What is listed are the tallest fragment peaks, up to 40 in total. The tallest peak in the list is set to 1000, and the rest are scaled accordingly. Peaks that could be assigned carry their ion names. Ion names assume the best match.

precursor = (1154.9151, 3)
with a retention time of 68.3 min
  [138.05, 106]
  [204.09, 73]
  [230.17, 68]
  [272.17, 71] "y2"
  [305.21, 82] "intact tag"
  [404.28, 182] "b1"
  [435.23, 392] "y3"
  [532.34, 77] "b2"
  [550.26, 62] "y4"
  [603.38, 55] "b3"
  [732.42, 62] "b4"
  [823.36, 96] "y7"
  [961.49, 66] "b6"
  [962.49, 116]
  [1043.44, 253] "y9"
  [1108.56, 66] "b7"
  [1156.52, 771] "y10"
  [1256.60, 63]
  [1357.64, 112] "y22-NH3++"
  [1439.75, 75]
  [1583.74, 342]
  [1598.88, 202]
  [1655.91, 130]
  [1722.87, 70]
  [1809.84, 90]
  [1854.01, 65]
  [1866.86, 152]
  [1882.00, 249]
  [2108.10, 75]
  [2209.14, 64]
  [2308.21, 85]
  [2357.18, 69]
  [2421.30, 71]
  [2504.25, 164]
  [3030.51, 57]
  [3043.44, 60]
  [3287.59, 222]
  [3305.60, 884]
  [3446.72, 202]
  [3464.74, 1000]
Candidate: [TMTpro]-VQAENDFGK[TMTpro]GPEPETVIGYSGEDYPR
P(correct): 0.90
Mods: a TMTpro tag on the N-terminus and a TMTpro tag on K9
Elemental formula: C141[13C]14H234N34[15N]4O51
Calculated monoisotopic mass: 3461.7236 Da
Mass error: -0.0 ppm
Share of listed intensity explained: 33%
Bond coverage: 12 of 25
Neutral mass: 3461.723 Da

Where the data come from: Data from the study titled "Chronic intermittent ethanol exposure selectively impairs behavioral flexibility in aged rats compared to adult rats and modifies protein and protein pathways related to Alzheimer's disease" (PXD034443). Organism: Rattus norvegicus. Protein digestion was performed with trypsin. Spectra from Q Exactive HF.